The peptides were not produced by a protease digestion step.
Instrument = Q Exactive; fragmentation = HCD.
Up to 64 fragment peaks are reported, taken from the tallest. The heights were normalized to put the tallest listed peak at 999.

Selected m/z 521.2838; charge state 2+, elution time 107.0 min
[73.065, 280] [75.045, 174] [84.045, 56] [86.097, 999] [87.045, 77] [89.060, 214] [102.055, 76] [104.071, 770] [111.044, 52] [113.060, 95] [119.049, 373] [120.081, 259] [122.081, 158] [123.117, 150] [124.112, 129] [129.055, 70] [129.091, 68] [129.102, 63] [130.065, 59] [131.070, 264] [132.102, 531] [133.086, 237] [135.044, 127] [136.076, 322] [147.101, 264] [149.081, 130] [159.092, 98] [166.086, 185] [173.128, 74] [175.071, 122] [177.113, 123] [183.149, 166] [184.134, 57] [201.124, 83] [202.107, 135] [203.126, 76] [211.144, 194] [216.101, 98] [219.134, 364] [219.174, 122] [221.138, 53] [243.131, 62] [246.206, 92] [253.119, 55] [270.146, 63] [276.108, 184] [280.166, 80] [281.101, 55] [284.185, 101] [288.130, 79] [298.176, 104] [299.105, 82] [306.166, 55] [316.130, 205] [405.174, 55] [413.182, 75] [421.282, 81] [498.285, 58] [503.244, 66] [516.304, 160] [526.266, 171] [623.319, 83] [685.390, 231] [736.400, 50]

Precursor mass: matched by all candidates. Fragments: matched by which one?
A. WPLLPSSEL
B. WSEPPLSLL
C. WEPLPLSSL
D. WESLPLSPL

C, sequence WEPLPLSSL.

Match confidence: secure
Fragment ions: 132.10 -> y1, 219.13 -> y2, 306.17 -> y3, 516.30 -> y5, 316.13 -> b2, 413.18 -> b3, 526.27 -> b4, 623.32 -> b5, 736.40 -> b6, 201.12 -> y2-H2O, 280.17 -> int PLS-H2O, 298.18 -> int PLS, 421.28 -> int PLPL, 84.05 -> imm. E-H2O, 86.10 -> imm. L/I, 102.06 -> imm. E, 159.09 -> imm. W